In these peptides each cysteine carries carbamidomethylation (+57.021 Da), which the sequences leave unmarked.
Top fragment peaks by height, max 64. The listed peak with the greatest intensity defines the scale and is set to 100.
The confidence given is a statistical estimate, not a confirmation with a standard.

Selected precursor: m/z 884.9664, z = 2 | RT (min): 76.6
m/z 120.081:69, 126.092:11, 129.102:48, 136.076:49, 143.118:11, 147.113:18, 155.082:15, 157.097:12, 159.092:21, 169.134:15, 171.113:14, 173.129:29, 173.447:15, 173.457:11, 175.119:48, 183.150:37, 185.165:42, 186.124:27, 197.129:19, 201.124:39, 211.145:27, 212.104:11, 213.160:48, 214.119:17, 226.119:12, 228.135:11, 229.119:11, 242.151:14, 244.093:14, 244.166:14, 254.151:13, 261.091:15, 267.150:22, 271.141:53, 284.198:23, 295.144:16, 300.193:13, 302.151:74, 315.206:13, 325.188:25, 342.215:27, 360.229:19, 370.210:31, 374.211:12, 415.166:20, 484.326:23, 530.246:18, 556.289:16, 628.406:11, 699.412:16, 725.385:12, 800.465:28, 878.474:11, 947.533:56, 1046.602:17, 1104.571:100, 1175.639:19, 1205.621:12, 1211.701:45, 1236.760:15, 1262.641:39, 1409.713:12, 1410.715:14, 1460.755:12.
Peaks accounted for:
y10: 1104.57
imm. F: 120.08
y1: 175.12
b2: 213.16
a2: 185.17
y12: 1262.64
b3-18: 342.22
b3: 360.23
y13+i: 1410.72
AVA internal: 242.15
y11: 1205.62
y13: 1409.71
y8: 878.47
Top hit: IVFFGTPEFAVASLDR
Assignment confidence: fairly confident
Competing matches: none
Elemental formula: C84H125N19O23
Share of listed intensity explained: 29%
Cleavages seen: 7 of 15
Observed mass: 1767.918 Da
Order taken from the database: I1-V2, P7-E8, F9-D15

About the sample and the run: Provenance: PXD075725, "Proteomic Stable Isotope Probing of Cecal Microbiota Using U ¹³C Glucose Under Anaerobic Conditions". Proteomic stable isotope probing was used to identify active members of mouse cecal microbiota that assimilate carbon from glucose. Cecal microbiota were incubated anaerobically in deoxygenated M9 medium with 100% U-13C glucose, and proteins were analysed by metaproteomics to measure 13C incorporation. The sample: organism: mouse cecal microbiota; treatment: 100% U-13C glucose labelling; medium: deoxygenated M9 medium with 0.3 g/L sodium thioglycolate; setting: anaerobic incubation. Digestion protease: trypsin. Acquired on Orbitrap Fusion Lumos with HCD.